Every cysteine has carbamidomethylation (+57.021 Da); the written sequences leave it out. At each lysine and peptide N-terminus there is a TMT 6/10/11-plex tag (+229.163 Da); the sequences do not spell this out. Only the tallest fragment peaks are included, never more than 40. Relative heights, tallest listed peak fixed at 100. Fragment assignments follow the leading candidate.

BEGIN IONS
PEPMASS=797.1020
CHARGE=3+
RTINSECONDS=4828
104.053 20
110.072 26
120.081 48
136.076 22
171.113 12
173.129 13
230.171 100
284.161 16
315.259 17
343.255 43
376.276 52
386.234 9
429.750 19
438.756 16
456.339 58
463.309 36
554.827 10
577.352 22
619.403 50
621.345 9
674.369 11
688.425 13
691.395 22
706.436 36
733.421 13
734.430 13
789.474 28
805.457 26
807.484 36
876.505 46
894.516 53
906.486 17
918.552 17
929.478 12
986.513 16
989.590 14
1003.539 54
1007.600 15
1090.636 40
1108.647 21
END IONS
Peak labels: y1 +K (376.276), y2 +S (463.309), y3 +N (577.352), y4 +N (691.395), y6 +TN (906.486), y7 +P (1003.539), b1 +L (343.255), b2 +I (456.339), b3 +Y (619.403), b4 +S (706.436), b5 +T (807.484), b6 +S (894.516), b7 +L (1007.600), b8 +T (1108.647), y4-NH3 (674.369), y7-NH3 (986.513), b4-H2O (688.425), b5-H2O (789.474), b6-H2O (876.505), b7-H2O (989.590), b8-H2O (1090.636), a1 (315.259), Imm-M (104.053), Imm-F (120.081), Imm-Y (136.076), intact tag (230.171)
Proposed sequence: LIYSTSLTMFPTNNNSK
ID confidence: 99%
Formula: C101[13C]8H175N23[15N]2O32S
Backbone bonds with an ion: 14 of 16
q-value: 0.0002

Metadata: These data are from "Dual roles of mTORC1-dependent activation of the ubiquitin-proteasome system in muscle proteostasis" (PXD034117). Sample species: Mus musculus. Sample conditions: material: skeletal muscle. Enzymatic digestion was performed using trypsin. The measurements were made on Q Exactive HF.